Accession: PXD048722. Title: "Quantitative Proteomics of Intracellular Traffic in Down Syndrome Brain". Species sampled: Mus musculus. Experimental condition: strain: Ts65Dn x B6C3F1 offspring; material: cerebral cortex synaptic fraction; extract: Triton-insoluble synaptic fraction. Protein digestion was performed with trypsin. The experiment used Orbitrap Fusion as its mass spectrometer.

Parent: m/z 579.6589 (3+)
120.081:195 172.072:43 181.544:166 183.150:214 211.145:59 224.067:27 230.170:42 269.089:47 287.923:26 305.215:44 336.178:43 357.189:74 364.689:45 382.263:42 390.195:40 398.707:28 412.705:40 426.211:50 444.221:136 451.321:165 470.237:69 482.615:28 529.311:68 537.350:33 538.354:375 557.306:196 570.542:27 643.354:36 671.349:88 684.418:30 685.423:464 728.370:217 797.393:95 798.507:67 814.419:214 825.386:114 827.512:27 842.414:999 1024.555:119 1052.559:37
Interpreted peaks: b8 at 842.414, y3 at 685.423, y2 at 538.354, b7 at 728.370, a8 at 814.419, int(PL-CO) at 183.150, b5 at 557.306, F immonium at 120.081, y1 at 451.321, b4 at 444.221, a10 at 1024.555, b8-NH3 at 825.386, b6 at 671.349, b3 at 357.189, b9 2+ at 470.237, a5 at 529.311, y4 at 798.507, int(PL) at 211.145, b4-H2O at 426.211, b7 2+ at 364.689, tag ion at 305.215, b6 2+ at 336.178, int(NG) at 172.072, b8-H2O 2+ at 412.705, b10 at 1052.559, a6 at 643.354
Best candidate: RAESLNGNPLFSK(+304.21) (0.99)
Molecular formula: C70[13C]7H126N20[15N]2O23
Theoretical neutral mass: 1735.9542 Da
Precursor error: +0.4 ppm
Share of listed intensity explained: 86%
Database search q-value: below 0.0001
Source protein: Ferrochelatase, mitochondrial (Fech, P22315)
Location: 366-378
Taxon: Mus musculus
Observed mass: 1735.955 Da
Stretches of unproven order: R1-E3